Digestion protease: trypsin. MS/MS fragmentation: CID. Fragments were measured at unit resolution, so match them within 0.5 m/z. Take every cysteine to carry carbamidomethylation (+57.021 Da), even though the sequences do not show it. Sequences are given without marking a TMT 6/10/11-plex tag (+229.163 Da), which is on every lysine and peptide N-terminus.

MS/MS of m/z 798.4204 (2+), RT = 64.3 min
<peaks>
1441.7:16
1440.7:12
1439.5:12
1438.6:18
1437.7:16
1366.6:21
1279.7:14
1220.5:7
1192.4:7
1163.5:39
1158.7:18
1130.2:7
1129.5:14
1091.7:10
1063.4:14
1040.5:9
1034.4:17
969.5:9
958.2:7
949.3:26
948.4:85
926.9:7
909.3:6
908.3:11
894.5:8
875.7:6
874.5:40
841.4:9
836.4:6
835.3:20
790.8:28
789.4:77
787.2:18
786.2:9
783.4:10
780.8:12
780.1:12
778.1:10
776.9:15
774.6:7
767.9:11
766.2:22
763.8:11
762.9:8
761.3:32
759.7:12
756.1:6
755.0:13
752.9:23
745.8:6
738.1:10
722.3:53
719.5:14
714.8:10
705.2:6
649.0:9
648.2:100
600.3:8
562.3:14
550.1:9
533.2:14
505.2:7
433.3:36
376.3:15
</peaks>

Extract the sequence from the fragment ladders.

Given a precursor m/z of 798.4204 and a charge of 2+, the neutral mass equals 1594.826 Da.

Here is the y series, read from the C-terminus and starting from water plus a proton (19.018):
y1 376.3: +357.3 = K(+229.16)
y2 433.3: +57.0 = G
y3 562.3: +129.0 = E
y4 722.3: +160.0 = C(+57.02)
y5 835.3: +113.0 = L/I
y6 948.4: +113.1 = L/I
y7 1063.4: +115.0 = D
y9 1279.7: +216.3 = tentatively D + T, or E + S, order unknown
Last y ion to MH+: 316.1 = S with the terminal +229.16

We read the b series from the N-terminus, starting from a proton (1.007):
b ion 533.2: +532.2 = tentatively F + R, or M(+15.99) + R, after taking off the terminal +229.16, order unknown
b ion 648.2: +115.0 = D
b ion 761.3: +113.1 = L/I
b ion 874.5: +113.2 = L/I
b ion 1034.4: +159.9 = C(+57.02)
b ion 1163.5: +129.1 = E
b ion 1220.5: +57.0 = G
Subtract the last b ion from the whole peptide (MH+, less water): 357.3 = K(+229.16)

These singly charged ions give only part of the sequence: S[216.3]DLLCEGK. Read L as L or I.

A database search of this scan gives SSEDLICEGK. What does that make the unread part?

Gap 216.3 -> SE (216.075)
Peptide mass: 1594.828 Da (calculated).

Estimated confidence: near certain
Peak annotations:
m/z 376.3: y(1)
m/z 433.3: y(2)
m/z 562.3: y(3)
m/z 722.3: y(4)
m/z 835.3: y(5)
m/z 948.4: y(6)
m/z 1063.4: y(7)
m/z 1279.7: y(9)
m/z 533.2: b(3)
m/z 648.2: b(4)
m/z 761.3: b(5)
m/z 874.5: b(6)
m/z 1034.4: b(7)
m/z 1163.5: b(8)
m/z 1220.5: b(9)
m/z 705.2: y(4)-NH3
m/z 505.2: a(3)
m/z 789.4: prec-H2O²⁺
m/z 836.4: y(5)+i
m/z 875.7: b(6)+i
m/z 949.3: y(6)+i